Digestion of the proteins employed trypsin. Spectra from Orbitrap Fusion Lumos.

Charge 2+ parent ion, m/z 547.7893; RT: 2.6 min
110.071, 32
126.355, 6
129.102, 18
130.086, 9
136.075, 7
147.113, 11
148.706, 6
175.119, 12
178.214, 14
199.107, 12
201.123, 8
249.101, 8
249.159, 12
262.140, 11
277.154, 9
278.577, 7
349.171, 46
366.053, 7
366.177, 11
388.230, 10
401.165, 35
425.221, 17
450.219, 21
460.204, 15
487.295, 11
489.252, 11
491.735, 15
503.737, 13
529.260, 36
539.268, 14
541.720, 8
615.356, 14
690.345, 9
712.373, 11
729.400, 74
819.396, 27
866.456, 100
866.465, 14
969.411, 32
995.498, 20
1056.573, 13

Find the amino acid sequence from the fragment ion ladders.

The precursor's neutral mass is 1093.564 Da, given m/z 547.7893 and charge 2+.

y ions: C-terminus first, starting mass water plus a proton (19.018):
y1 175.119: +156.101 = R
y3 388.230: +213.111 = perhaps G + R, or N + V (order unknown)
y4 487.295: +99.065 = V
y5 615.356: +128.061 = Q
y6 729.400: +114.044 = N
y7 866.456: +137.056 = H
y8 995.498: +129.042 = E
From the last y ion to the whole peptide (MH+): 99.07 = V

These singly charged ions give only part of the sequence: VEHNQV[gap 213.111]R.

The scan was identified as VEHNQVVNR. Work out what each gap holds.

213.111: VN, 213.111 by calculation
Its calculated mass is 1093.563 Da, and the precursor gives 1093.564.

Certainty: 99%
Ions assigned:
- imm(H), 110.071
- y1, 175.119
- a2, 201.123
- b3, 366.177
- y3, 388.230
- y7-NH3²⁺, 425.221
- y4, 487.295
- y8-H2O²⁺, 489.252
- y5, 615.356
- y6-NH3, 712.373
- y6, 729.400
- y7, 866.456
- y8, 995.498